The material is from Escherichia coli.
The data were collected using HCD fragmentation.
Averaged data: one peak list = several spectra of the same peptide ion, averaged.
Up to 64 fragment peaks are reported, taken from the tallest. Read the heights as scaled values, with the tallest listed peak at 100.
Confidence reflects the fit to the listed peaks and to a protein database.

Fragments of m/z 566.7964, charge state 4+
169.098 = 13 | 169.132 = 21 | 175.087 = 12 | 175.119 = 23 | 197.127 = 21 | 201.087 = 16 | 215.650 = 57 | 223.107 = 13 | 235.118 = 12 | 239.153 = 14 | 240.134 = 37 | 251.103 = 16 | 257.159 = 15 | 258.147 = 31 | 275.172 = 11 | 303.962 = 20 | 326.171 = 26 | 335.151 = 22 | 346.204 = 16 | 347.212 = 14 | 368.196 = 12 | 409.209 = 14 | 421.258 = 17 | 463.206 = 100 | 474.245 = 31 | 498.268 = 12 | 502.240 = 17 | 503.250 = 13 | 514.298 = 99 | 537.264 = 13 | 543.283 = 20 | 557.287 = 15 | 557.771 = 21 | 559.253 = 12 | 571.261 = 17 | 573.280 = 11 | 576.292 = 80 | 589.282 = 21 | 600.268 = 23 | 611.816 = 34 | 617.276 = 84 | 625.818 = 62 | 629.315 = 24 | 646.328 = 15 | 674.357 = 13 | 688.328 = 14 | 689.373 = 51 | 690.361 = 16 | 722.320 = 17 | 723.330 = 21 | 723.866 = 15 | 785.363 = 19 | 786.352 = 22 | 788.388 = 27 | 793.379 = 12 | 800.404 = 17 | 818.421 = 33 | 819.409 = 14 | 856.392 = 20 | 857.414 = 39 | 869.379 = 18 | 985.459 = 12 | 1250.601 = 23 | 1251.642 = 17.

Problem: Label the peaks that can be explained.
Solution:
175.119: y1
326.171: int(PVE)
335.151: y2
463.206: y3
474.245: y15^4
498.268: y12^3
503.250: b8-H2O^2
559.253: y4-NH3
576.292: y4
625.818: b10^2
674.357: b11^2
689.373: y5
723.866: b12^2
788.388: b13^2
800.404: y6-H2O
818.421: y6
1250.601: b10

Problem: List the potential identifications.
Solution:
- IKELC[+57.0215]QNHNIPVELIQC[+57.0215]R 0.99